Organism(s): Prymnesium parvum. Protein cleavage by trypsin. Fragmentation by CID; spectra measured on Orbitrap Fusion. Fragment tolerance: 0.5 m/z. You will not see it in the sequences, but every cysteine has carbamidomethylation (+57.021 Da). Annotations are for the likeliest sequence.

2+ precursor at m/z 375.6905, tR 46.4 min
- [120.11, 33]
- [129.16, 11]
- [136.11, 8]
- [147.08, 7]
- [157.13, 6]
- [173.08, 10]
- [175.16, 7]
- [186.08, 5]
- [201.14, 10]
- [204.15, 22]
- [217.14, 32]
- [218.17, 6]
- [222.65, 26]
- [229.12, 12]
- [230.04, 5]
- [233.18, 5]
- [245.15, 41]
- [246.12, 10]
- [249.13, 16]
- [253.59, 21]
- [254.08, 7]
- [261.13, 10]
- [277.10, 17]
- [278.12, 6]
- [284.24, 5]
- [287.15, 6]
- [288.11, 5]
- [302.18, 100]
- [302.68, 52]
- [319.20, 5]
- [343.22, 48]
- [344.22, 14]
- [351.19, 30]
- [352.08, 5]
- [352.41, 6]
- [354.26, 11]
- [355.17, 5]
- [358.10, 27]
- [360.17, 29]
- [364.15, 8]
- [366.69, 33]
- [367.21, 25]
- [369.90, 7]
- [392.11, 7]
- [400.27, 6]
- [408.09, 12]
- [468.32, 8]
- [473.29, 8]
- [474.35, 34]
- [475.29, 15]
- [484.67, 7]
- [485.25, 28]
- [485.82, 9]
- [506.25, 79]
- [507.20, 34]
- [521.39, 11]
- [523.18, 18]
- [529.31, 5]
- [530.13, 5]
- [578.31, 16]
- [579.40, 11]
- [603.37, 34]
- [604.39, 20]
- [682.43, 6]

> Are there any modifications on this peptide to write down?
No, nothing to report.

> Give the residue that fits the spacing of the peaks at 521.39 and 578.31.
The observed gap, 56.92, agrees with the residue mass of glycine (G), 57.02.

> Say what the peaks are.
[(147.08, "y1 +K"), (204.15, "y2 +G"), (351.19, "y3 +F"), (521.39, "y5 +GL"), (261.13, "y5^2+"), (578.31, "y6 +G"), (173.08, "b2 +DG"), (287.15, "b4 +GG"), (400.27, "b5 +L"), (129.16, "y1-H2O"), (186.08, "y2-H2O"), (529.31, "b6-H2O"), (366.69, "p-H2O^2+"), (120.11, "imm. F"), (352.08, "y3 iso1")]

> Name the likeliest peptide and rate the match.
#1 DGGGLFGK, probability 99%

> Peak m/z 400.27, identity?
The ion observed at m/z 400.27 is b5. It represents the first 5 residues (DGGGL), charge 1+.

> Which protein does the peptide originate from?
C2 domain-containing protein (AB1Y20_005432, A0AB34J675), residues 26 to 33.

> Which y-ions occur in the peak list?
y1, y2, y3, y5 and y6.